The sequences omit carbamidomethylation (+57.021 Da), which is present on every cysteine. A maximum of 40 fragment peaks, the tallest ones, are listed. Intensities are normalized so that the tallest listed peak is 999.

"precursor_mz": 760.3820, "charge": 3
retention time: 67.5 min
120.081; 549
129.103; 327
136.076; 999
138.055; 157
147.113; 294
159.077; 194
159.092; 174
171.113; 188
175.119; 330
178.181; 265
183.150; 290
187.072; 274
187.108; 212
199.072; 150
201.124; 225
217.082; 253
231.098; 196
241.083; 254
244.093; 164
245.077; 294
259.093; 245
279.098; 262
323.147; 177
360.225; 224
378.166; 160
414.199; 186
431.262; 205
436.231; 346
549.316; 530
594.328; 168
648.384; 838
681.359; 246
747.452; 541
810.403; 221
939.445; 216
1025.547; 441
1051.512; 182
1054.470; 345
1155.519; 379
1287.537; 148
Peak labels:
  147.11 y1
  360.23 y3
  431.26 y4
  594.33 y5
  681.36 y6
  810.40 y7
  939.45 y8
  1054.47 y9
  1155.52 y10
  323.15 b4
  436.23 b5
  549.32 b6
  648.38 b7
  747.45 b8
  1025.55 b10
  129.10 y1-H2O
  171.11 internal GI
  199.07 internal TD-H2O
  201.12 internal VT
  217.08 internal TD
  231.10 internal Q[Deamidated]E-CO
  241.08 internal Q[Deamidated]E-H2O
  245.08 internal DQ[Deamidated]
  259.09 internal Q[Deamidated]E
  279.10 internal YD
  378.17 internal VYD
  136.08 immonium Y
Hits:
1. GAHGIIVVYDVTDQ[Deamidated]ESYANVK [confident]
Theoretical neutral mass: 2278.1117 Da
Intensity explained: 74%
Precursor neutral mass: 2278.124 Da
Order not shown by the fragments: G1-G4, Y9-D10, N19-V20

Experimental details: The sample: organism: Mus musculus; material: brain; treatment: sialidase. Digestion was done with trypsin. The instrument was Orbitrap Fusion Lumos, and the fragmentation method was HCD.